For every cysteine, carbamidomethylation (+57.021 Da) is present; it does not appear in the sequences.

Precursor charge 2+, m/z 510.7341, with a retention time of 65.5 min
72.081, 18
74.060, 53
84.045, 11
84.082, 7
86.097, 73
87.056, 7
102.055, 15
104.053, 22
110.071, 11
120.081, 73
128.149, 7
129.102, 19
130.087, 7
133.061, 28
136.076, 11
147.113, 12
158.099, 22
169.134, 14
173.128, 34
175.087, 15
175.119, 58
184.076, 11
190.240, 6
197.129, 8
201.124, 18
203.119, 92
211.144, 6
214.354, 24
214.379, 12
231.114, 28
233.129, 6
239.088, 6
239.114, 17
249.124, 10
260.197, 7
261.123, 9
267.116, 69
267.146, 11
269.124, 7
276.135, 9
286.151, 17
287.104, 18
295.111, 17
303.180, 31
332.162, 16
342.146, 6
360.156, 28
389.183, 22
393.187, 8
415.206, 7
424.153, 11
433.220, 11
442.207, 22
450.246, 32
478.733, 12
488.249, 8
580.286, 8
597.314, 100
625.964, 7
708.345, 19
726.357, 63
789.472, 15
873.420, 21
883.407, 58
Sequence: M[Oxidation]FEFFQR, secure, 99%
PTMs: oxidation on M1 | Elemental formula: C48H65N11O12S | Intensity explained: 45% | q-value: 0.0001 | Observed mass: 1019.454 Da
Peak identities:
- Imm-E-H2O, 84.045
- Imm-E, 102.055
- Imm-M, 104.053
- Imm-F, 120.081
- y1, 175.119
- b2-CH4SO, 231.114
- a2, 267.116
- y2-NH3, 286.151
- b2, 295.111
- y2, 303.180
- b3-CH4SO, 360.156
- b3, 424.153
- y3-NH3, 433.220
- y3, 450.246
- precursor-CH4SO++, 478.733
- y4-NH3, 580.286
- y4, 597.314
- y5-H2O, 708.345
- y5, 726.357
- y6, 873.420

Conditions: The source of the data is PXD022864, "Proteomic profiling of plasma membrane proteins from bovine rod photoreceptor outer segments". Species in the dataset: Bos taurus and Mus musculus. Recorded for this sample: material: retina serial section; section number: 3. Proteins were proteolysed with trypsin. Spectra were acquired by HCD fragmentation; the instrument was Q Exactive HF.